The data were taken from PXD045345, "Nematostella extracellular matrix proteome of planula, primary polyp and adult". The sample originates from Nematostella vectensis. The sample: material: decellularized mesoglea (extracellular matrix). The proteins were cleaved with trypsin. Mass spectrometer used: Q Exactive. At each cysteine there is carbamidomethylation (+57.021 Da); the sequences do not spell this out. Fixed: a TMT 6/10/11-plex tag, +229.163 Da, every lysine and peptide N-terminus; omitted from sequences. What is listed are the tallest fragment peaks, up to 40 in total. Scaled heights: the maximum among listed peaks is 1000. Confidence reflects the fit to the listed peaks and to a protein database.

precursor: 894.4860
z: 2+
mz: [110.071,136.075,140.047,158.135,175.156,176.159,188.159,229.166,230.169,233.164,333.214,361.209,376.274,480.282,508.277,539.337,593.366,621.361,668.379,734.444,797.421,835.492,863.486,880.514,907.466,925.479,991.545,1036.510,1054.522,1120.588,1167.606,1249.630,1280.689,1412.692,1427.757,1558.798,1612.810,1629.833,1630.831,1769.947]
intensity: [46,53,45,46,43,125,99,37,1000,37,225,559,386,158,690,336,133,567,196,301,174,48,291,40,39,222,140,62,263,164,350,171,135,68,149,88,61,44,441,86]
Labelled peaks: y1 +K at 376.274 | y2 +Y at 539.337 | y3 +E at 668.379 | y4 +E at 797.421 | y5 +Q at 925.479 | y6 +E at 1054.522 | y7 +L at 1167.606 | y8 +I at 1280.689 | y9 +F at 1427.757 | b1 +M at 361.209 | b2 +F at 508.277 | b3 +I at 621.361 | b4 +L at 734.444 | b5 +E at 863.486 | b6 +Q at 991.545 | b7 +E at 1120.588 | b8 +E at 1249.630 | b9 +Y at 1412.692 | y5-H2O at 907.466 | y6-H2O at 1036.510 | a1 at 333.214 | a2 at 480.282 | a3 at 593.366 | a5 at 835.492 | imm(Y) at 136.075 | tag ion at 230.169
Call: MFILEQEEYK
Probability correct: 99%
Also possible: none in contention
Molecular formula: C77[13C]8H132N14[15N]2O23S | Theoretical neutral mass: 1786.9581 Da | Error: -0.4 ppm | Share of listed intensity explained: 85% | Backbone bonds with an ion: 9 of 9 | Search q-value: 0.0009 | Organism: Nematostella vectensis | Residues the ladder does not order: none